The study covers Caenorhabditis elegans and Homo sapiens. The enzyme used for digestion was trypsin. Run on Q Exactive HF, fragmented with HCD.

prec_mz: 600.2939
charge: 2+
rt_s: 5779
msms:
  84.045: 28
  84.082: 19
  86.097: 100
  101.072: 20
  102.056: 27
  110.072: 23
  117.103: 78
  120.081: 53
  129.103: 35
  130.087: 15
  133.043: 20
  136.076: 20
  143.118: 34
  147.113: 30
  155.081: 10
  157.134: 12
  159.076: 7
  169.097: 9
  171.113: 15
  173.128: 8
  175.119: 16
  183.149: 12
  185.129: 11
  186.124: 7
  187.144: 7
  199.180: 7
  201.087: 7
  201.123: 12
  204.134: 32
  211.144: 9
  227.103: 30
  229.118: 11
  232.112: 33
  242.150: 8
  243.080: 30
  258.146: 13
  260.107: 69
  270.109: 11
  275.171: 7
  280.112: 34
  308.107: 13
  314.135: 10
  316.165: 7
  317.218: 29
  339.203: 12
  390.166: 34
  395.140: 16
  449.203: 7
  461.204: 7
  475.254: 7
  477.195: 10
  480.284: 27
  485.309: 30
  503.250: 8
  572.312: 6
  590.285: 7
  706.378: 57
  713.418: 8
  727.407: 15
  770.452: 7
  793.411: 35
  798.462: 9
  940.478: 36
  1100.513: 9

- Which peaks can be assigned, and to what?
  - y(1) +K, 147.113
- y(2) +G, 204.134
- y(3) +L, 317.218
- y(4) +Y, 480.284
- y(6) +PE, 706.378
- y(7) +S, 793.411
- y(8) +F, 940.478
- y(9) +C[+57.0215], 1100.513
- b(2) +VC[+57.0215], 260.107
- y(1)-H2O, 129.103
- y(1)-NH3, 130.087
- y(2)-H2O, 186.124
- a(2), 232.112
- int(LG-CO), 143.118
- int(LG), 171.113
- int(PE), 227.103
- int(C[+57.0215]F-CO), 280.112
- int(C[+57.0215]F), 308.107
- int(SPE), 314.135
- int(PEY), 390.166
- int(C[+57.0215]FS), 395.140
- int(FSPE), 461.204
- int(SPEY), 477.195
- int(PEYL), 503.250
- immonium E-H2O, 84.045
- immonium K-NH3, 84.082
- immonium L/I, 86.097
- immonium E, 102.056
- immonium F, 120.081
- immonium C(cam), 133.043
- immonium Y, 136.076

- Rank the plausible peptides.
  - VC[+57.0215]FSPEYLGK (confidence 99%)

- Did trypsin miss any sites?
  It has none.